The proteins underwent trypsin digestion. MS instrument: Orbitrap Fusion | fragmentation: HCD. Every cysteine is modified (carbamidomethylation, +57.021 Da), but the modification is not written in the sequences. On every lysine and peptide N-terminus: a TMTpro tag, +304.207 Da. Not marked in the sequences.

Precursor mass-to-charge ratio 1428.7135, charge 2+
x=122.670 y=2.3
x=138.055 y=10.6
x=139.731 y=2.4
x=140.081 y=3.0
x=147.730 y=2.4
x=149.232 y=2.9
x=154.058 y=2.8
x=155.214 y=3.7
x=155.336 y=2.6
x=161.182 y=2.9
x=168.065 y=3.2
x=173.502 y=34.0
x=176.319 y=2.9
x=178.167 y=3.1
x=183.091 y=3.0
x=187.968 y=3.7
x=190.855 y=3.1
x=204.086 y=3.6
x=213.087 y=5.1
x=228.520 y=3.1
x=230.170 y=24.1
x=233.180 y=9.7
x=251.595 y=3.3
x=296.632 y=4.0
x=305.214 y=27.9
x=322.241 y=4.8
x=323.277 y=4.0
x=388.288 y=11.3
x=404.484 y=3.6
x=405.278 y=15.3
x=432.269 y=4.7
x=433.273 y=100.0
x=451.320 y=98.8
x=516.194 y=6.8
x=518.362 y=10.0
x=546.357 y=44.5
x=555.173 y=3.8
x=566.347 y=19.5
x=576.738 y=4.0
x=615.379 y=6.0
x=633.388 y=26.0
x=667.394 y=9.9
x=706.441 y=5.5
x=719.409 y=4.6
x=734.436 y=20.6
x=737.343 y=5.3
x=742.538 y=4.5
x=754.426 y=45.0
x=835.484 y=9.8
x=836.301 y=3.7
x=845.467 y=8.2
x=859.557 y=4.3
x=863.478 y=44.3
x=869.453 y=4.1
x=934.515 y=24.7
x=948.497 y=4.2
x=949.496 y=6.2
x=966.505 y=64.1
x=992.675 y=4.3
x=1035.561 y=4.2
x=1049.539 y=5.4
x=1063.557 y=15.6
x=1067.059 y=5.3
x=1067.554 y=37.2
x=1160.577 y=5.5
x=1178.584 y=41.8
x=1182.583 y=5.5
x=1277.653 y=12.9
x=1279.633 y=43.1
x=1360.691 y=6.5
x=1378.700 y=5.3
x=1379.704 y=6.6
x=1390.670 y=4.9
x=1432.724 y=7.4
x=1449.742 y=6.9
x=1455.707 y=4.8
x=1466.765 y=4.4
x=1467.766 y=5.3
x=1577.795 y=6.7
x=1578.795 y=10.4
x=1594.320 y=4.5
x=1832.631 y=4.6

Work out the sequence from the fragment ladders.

The precursor is at m/z 1428.7135, its charge is 2+, and its neutral mass is 2855.412 Da.

y series, C-terminal end first, starting from the mass of water plus a proton (19.018):
y1 451.320: +432.302 = K(+304.21)
y2 566.347: +115.027 = D
y3 667.394: +101.047 = T
y4 754.426: +87.032 = S
y5 869.453: +115.027 = D
y6 966.505: +97.052 = P
y7 1067.554: +101.049 = T
y8 1182.583: +115.029 = D
y9 1279.633: +97.050 = P
From the final y ion to the whole peptide (MH+): 1576.79 = an unread stretch

Starting from a proton (1.007), the b series reads from the N-terminus:
b1 433.273: +432.266 = Q with the terminal +304.21
b2 546.357: +113.084 = L/I
b3 633.388: +87.031 = S
b4 734.436: +101.048 = T
b5 863.478: +129.042 = E
b6 934.515: +71.037 = A
b7 1063.557: +129.042 = E
b8 1178.584: +115.027 = D
b9 1277.653: +99.069 = V
b10 1378.700: +101.047 = T
b11 1449.742: +71.042 = A
b12 1577.795: +128.053 = Q

The sequence assigned to this spectrum is QLSTEAEDVTAQPDTPDSTDK, and its computed mass is 2855.417 Da. The ladders do not distinguish L from I.

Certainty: confident, 99%
Peak assignments:
451.320: y1 +K
566.347: y2 +D
667.394: y3 +T
754.426: y4 +S
869.453: y5 +D
966.505: y6 +P
1067.554: y7 +T
1182.583: y8 +D
1279.633: y9 +P
433.273: b1 +Q
546.357: b2 +L
633.388: b3 +S
734.436: b4 +T
863.478: b5 +E
934.515: b6 +A
1063.557: b7 +E
1178.584: b8 +D
1277.653: b9 +V
1378.700: b10 +T
1449.742: b11 +A
1577.795: b12 +Q
948.497: y6-H2O
1049.539: y7-H2O
1390.670: y10-NH3
615.379: b3-H2O
845.467: b5-H2O
1160.577: b8-H2O
1360.691: b10-H2O
1432.724: b11-NH3
405.278: a1
518.362: a2
706.441: a4
835.484: a5
1035.561: a7
213.087: internal-PD
516.194: internal-PDSTD
305.214: tag ion
1379.704: b10 iso1
1578.795: b12 iso1